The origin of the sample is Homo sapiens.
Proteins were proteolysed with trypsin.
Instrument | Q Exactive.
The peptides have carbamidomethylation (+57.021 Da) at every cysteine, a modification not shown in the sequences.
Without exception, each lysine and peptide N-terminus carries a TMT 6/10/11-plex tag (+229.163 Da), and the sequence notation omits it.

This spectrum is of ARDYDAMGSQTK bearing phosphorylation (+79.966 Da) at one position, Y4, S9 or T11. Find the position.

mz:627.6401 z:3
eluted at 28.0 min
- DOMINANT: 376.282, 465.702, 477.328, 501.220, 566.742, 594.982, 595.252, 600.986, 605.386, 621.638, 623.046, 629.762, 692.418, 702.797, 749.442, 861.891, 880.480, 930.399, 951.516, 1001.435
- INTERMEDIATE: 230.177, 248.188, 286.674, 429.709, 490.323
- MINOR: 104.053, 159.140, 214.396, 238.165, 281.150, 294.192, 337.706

Answer: Y4 (ARDY[+79.9663]DAMGSQTK). Evidence: b5++ at 465.702, b6++ at 501.220 and y5 at 749.442. Fits Y4. Does not fit S9. Y4 accounts for b5++ at 465.702, b6++ at 501.220 and y5 at 749.442, which T11 cannot do.

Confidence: 0.99
Fragment annotation: [(104.053, "imm M"), (286.674, "b3++"), (294.192, "y3-H2O++"), (337.706, "y4-H2O++"), (376.282, "y1"), (465.702, "b5++"), (477.328, "y2"), (501.220, "b6++"), (566.742, "b7++"), (594.982, "precursor-H3PO4+++"), (595.252, "b8++"), (605.386, "y3"), (621.638, "precursor-H2O+++"), (629.762, "b9-H2O++"), (692.418, "y4"), (702.797, "b10++"), (749.442, "y5"), (880.480, "y6"), (930.399, "b5"), (951.516, "y7"), (1001.435, "b6")]